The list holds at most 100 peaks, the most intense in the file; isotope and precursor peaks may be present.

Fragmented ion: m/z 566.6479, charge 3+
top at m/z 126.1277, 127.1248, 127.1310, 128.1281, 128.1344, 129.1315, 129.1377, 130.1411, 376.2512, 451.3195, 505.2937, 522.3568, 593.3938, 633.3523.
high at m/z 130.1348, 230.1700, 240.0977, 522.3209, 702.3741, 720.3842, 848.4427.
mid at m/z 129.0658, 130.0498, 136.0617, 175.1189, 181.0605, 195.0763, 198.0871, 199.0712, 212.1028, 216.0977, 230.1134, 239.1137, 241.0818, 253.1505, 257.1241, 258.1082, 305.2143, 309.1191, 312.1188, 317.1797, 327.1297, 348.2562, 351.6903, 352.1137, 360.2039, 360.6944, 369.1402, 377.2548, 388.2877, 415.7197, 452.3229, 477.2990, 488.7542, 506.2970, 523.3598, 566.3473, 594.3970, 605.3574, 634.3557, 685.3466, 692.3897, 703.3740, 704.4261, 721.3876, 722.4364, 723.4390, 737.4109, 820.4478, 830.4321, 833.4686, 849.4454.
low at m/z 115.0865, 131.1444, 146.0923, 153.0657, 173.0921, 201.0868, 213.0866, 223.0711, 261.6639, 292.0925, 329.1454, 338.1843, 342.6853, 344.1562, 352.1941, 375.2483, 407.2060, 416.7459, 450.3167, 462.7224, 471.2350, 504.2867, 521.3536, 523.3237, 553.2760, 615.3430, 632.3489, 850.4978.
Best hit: (tmtpro)-AEQSQQEAAK(tmtpro)
Confidence in the match: 99%
Other candidates: none found
Modified residues: a TMTpro tag on the N-terminus and a TMTpro tag on K10 | Calculated monoisotopic mass: 1696.9241 Da | Intensity explained: 82% | Cleavages seen: 9 of 9 | Observed mass: 1696.922 Da | Order not shown by the fragments: none
Matched peaks:
m/z 451.32: y1+
m/z 522.36: y2+
m/z 593.39: y3+
m/z 722.44: y4+
m/z 850.50: y5+
m/z 376.25: b1+
m/z 505.29: b2+
m/z 633.35: b3+
m/z 720.38: b4+
m/z 848.44: b5+
m/z 704.43: y4-H2O+
m/z 833.47: y5-NH3+
m/z 416.75: y5-H2O++
m/z 615.34: b3-H2O+
m/z 702.37: b4-H2O+
m/z 830.43: b5-H2O+
m/z 348.26: a1+
m/z 477.30: a2+
m/z 605.36: a3+
m/z 692.39: a4+
m/z 820.45: a5+
m/z 173.09: EA-CO internal
m/z 198.09: QS-H2O internal
m/z 201.09: EA internal
m/z 216.10: QS internal
m/z 230.11: EQ-CO internal
m/z 240.10: EQ-H2O internal
m/z 257.12: QQ internal
m/z 258.11: EQ internal
m/z 329.15: QEA internal
m/z 344.16: QSQ internal
m/z 305.21: cleaved tag
m/z 126.13: reporter
m/z 127.12: reporter
m/z 127.13: reporter
m/z 128.13: reporter
m/z 128.13: reporter
m/z 129.13: reporter
m/z 129.14: reporter
m/z 130.13: reporter
m/z 130.14: reporter
m/z 131.14: reporter
m/z 377.25: b1+ isotope
m/z 452.32: y1+ isotope
m/z 506.30: b2+ isotope
m/z 523.36: y2+ isotope
m/z 594.40: y3+ isotope
m/z 634.36: b3+ isotope
m/z 703.37: b4-H2O+ isotope
m/z 721.39: b4+ isotope
m/z 723.44: y4+ isotope
m/z 849.45: b5+ isotope

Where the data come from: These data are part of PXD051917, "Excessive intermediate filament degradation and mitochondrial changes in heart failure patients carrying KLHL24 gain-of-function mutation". Material from Homo sapiens was analysed. The proteins were cleaved with trypsin. Spectra from Orbitrap Exploris 480, fragmentation method HCD.